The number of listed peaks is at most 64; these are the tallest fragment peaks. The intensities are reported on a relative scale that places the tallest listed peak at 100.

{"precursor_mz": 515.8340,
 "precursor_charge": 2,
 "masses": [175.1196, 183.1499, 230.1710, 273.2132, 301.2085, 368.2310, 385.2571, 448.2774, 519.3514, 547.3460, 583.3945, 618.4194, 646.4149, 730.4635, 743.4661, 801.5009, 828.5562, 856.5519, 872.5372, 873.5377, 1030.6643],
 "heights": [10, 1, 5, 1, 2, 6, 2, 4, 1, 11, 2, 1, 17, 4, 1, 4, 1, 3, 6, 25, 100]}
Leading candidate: (+229.16)-AFVVPIR (confidence 99%)
Molecular formula: C47[13C]4H84N11[15N]O10; Mass error: -0.3 ppm; Specificity: one end was not made by the enzyme
Matched peaks:
175.12	y_1
230.17	cleaved tag
273.21	a_1
301.21	b_1
368.23	y_3-NH3
385.26	y_3
448.28	b_2
519.35	a_3
547.35	b_3
583.39	y_5
618.42	a_4
646.41	b_4
730.46	y_6
743.47	b_5
828.56	a_6
856.55	b_6
1030.66	parent

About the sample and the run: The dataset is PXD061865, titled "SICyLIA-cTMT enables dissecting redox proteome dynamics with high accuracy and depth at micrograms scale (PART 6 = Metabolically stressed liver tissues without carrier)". Species of origin: Mus musculus. Conditions of this sample: strain: C57BL/6J background; material: liver; tmt channels: wild type and ob/ob mouse livers. Proteins were proteolysed with trypsin. Tandem mass spectra were obtained on Orbitrap Fusion Lumos. Multiply charged fragments may be listed at their singly charged m/z, since the data were charge-deconvoluted.